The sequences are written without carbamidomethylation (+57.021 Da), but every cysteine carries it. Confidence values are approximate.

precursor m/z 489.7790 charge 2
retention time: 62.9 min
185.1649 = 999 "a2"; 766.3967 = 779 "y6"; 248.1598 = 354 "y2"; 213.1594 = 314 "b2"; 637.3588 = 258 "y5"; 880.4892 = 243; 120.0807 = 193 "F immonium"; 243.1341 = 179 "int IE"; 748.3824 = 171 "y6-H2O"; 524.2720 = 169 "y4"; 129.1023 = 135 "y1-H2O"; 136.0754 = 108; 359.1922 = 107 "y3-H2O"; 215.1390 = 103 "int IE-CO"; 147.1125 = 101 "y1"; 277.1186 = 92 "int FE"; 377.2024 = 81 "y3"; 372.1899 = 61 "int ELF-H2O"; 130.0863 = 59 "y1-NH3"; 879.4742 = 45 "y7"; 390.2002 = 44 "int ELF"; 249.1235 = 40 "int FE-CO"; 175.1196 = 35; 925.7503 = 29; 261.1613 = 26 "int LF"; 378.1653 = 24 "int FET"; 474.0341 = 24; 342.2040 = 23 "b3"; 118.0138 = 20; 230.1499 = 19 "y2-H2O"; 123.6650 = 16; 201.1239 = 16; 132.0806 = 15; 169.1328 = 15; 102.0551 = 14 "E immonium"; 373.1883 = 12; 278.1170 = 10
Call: VIELFETK - 0.99
Modified residues: none; Monoisotopic mass: 977.5433 Da; Mass error: +0.1 ppm; Intensity explained: 89%; Backbone bonds with an ion: 7 of 7; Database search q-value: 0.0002; Neutral mass: 977.543 Da

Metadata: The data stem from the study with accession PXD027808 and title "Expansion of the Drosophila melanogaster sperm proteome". Sample: Drosophila melanogaster. Sperm in LDS buffer with reducing agent, 1D SDS-PAGE, in-gel trypsin digestion; nano C18 EASY-spray column, 120 min acetonitrile gradient; Q Exactive, data-dependent Top 20 MS/MS. Proteins were subjected to digestion with trypsin. Mass spectrometer used: Q Exactive.